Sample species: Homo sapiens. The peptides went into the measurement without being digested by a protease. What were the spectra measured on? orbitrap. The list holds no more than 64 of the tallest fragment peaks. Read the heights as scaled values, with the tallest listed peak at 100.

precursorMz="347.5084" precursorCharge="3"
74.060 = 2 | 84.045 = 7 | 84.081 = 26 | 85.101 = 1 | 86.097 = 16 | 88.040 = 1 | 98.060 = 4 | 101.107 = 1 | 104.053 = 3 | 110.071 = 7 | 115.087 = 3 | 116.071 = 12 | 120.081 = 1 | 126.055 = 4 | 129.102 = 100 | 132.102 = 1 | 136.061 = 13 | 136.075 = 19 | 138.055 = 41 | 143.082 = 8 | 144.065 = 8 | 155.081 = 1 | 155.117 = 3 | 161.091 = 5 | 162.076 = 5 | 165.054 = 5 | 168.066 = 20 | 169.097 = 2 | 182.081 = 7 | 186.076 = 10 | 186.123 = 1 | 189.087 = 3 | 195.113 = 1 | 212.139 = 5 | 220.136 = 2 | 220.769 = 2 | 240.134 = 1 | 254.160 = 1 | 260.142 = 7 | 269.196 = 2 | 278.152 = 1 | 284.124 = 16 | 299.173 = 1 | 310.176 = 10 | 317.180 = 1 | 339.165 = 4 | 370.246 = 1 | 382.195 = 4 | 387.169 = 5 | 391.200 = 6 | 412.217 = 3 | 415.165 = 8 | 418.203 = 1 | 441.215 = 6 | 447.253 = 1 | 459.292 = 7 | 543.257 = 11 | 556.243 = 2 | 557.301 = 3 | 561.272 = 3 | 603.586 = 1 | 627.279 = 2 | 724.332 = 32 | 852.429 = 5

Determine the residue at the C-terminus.
Tyrosine, symbol Y.

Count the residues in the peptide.
It contains 9 residues.

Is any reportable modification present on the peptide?
Negative.

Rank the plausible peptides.
STKPADMKY (confidence 0.99)

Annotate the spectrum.
724.332  y6
84.081  immonium K-NH3
136.075  immonium Y
310.176  y2
182.081  y1
441.215  y3
852.429  y7
161.091  a2
189.087  b2
104.053  immonium M
74.060  immonium T
627.279  y5
556.243  y4
299.173  b3-H2O
88.040  immonium D
101.107  immonium K
317.180  b3
418.203  y7-NH3++

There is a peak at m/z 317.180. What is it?
The identity of the m/z 317.180 peak is b3: the first 3 residues (STK), charge 1+.

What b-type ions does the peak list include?
b2 and b3.